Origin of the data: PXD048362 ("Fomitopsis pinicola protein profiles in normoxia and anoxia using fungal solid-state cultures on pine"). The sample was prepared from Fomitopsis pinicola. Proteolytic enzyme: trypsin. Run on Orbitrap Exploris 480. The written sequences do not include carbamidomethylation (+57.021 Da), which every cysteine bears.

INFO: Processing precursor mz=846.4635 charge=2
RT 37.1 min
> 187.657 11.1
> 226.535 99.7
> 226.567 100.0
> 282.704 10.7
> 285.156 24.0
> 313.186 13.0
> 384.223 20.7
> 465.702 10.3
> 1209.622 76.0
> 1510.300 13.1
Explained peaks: 1209.622 -> y13, 285.156 -> b4, 384.223 -> b5 +V, 313.186 -> int AAAV
Interpretation: AAAAVVPGGAAPAVSQAQR (prob. 60%)
Neutral mass: 1690.912 Da